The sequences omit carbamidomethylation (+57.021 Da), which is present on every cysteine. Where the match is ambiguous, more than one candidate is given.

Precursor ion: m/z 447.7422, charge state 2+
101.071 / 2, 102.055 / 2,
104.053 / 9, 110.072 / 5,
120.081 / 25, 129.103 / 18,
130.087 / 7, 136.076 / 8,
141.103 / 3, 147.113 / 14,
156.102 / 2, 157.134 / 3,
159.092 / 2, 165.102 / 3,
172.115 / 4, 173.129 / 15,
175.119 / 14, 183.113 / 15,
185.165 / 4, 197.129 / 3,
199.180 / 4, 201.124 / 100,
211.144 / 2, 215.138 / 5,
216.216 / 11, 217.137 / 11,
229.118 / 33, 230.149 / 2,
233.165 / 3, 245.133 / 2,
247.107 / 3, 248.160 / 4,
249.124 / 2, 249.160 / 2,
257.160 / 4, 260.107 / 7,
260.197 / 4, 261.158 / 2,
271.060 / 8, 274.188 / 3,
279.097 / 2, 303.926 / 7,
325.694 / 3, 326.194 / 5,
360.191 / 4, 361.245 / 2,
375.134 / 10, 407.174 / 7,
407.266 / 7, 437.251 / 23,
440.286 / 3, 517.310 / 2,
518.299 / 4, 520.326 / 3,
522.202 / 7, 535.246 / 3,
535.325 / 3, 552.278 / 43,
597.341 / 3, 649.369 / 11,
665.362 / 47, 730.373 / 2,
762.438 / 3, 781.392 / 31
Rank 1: LDMQFIK (near certain)
Formula: C41H67N9O11S
Precursor error: +2.0 ppm
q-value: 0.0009
From protein: BAR/IMD domain-containing adapter protein 2-like 2 (Baiap2l2, Q80Y61)
Species: Mus musculus
Measured neutral mass: 893.470 Da
Fragment annotation:
| m/z | ion |
|---|---|
| 147.113 | y1 |
| 260.197 | y2 |
| 407.266 | y3 |
| 535.325 | y4 |
| 781.392 | y6 |
| 229.118 | b2 |
| 129.103 | y1-H2O |
| 130.087 | y1-NH3 |
| 517.310 | y4-H2O |
| 518.299 | y4-NH3 |
| 201.124 | a2 |
| 375.134 | int DMQ |
| 407.174 | int MQF |
| 522.202 | int DMQF |
| 101.071 | imm. Q |
| 104.053 | imm. M |
| 120.081 | imm. F |

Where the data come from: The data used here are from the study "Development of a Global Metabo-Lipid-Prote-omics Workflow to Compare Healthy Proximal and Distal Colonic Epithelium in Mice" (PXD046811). Material from Mus musculus was analysed. Experimental condition: genotype: wild type; health: healthy. Digestion enzyme: trypsin. Tandem mass spectra were obtained on Q Exactive HF-X by means of HCD fragmentation.